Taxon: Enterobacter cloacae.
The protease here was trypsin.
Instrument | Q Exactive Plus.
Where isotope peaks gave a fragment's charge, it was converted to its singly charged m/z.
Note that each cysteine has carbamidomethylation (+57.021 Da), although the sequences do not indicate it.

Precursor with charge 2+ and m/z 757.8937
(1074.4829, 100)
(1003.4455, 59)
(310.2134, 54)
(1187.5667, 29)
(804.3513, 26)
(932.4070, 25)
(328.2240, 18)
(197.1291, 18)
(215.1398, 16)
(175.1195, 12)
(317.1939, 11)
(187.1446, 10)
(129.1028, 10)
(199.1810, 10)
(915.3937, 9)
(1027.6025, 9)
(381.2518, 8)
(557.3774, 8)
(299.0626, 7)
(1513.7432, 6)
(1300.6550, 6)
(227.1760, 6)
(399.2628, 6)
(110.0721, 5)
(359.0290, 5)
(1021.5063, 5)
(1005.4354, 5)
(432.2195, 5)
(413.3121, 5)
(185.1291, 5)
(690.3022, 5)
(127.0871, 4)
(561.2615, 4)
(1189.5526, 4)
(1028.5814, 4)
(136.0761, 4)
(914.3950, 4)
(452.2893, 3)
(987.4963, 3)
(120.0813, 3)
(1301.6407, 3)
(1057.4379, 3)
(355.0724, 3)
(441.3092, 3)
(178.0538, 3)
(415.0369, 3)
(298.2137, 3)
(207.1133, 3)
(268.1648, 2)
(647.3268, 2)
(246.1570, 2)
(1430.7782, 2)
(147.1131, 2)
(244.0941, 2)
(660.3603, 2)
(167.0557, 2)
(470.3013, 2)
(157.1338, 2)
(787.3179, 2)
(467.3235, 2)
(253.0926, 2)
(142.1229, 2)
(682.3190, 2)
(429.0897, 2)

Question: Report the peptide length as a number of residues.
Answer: Residue count: 14.

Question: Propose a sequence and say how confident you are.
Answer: ITLIAAQNEEDAAR
Probability correct: 99%

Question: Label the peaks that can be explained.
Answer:
| m/z | ion |
|---|---|
| 1074.48 | y10 |
| 1003.45 | y9 |
| 310.21 | b3-H2O |
| 1187.57 | y11 |
| 804.35 | y7 |
| 932.41 | y8 |
| 328.22 | b3 |
| 197.13 | b2-H2O |
| 215.14 | b2 |
| 175.12 | y1 |
| 317.19 | y3 |
| 187.14 | a2 |
| 199.18 | int(LI-CO) |
| 1300.66 | y12 |
| 227.18 | int(LI) |
| 399.26 | int(TLIA) |
| 432.22 | y4 |
| 413.31 | a4 |
| 185.13 | int(IA) |
| 690.30 | y6 |
| 561.26 | y5 |
| 914.40 | y8-H2O |
| 441.31 | b4 |
| 298.21 | int(LIA) |
| 246.16 | y2 |
| 244.09 | int(NE) |
| 157.13 | int(IA-CO) |
| 787.32 | y7-NH3 |

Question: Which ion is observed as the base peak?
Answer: The peak at m/z 1074.4829 is y10: the last 10 residues (AAQNEEDAAR), charge 1+.

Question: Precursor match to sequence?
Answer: The calculated m/z comes out at 757.8941, for an error of -0.5 ppm.

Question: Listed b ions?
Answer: b2, b3 and b4.